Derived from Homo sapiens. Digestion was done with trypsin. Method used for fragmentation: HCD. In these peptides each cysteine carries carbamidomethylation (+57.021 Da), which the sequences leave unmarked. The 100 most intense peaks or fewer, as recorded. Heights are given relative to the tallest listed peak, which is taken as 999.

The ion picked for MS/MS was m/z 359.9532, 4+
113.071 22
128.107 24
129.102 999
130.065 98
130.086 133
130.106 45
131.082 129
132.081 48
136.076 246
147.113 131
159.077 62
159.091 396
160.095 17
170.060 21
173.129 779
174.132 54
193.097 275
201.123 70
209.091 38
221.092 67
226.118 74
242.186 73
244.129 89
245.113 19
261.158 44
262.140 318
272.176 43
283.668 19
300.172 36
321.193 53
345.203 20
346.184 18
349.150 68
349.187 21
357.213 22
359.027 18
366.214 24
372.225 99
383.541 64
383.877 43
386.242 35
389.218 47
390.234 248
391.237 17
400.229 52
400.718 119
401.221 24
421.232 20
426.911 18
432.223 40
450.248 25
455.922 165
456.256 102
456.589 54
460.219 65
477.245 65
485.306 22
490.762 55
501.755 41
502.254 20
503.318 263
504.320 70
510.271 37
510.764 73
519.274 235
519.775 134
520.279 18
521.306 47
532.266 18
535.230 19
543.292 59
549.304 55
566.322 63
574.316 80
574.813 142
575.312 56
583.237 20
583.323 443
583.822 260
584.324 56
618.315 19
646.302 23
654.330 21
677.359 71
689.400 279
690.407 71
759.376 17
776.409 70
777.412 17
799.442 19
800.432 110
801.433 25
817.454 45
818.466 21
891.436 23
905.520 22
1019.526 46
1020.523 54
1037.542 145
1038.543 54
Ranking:
  ASIKGYQWLKDK, probability 50%
  ASLKGYQWLKDK, probability 50%
Identified fragments (first sequence): 129.102 y1-H2O+; 130.086 y1-NH3+; 130.106 y1-H2O+ isotope; 131.082 a2+; 136.076 immonium Y; 147.113 y1+; 159.077 b2+; 159.091 immonium W; 160.095 immonium W isotope; 173.129 int. SI-CO; 174.132 int. SI-CO isotope; 193.097 int. GY-CO; 201.123 int. SI; 221.092 int. GY; 242.186 int. IK; 244.129 y2-H2O+; 245.113 y2-NH3+; 262.140 y2+; 272.176 int. WL-CO; 300.172 int. WL; 345.203 y5++; 349.150 int. GYQ; 349.187 int. KGY; 357.213 int. LKD; 372.225 y3-H2O+; 386.242 int. SIKG; 389.218 y9+++; 390.234 y3+; 391.237 y3+ isotope; 400.229 y6-H2O++; 400.718 y6-NH3++; 401.221 y6-NH3++ isotope; 426.911 y10+++; 455.922 y11+++; 456.256 y11+++ isotope; 456.589 y11+++ 2nd isotope; 477.245 int. KGYQ; 485.306 y4-H2O+; 490.762 y7++; 503.318 y4+; 504.320 y4+ isotope; 510.271 y8-H2O++; 510.764 y8-NH3++; 519.274 y8++; 519.775 y8++ isotope; 520.279 y8++ 2nd isotope; 535.230 int. GYQW; 543.292 int. WLKD; 574.316 y9-H2O++; 574.813 y9-NH3++; 575.312 y9-NH3++ isotope; 583.323 y9++; 583.822 y9++ isotope; 584.324 y9++ 2nd isotope; 689.400 y5+; 690.407 y5+ isotope; 799.442 y6-H2O+; 800.432 y6-NH3+; 801.433 y6-NH3+ isotope; 817.454 y6+; 1019.526 y8-H2O+; 1020.523 y8-NH3+; 1037.542 y8+; 1038.543 y8+ isotope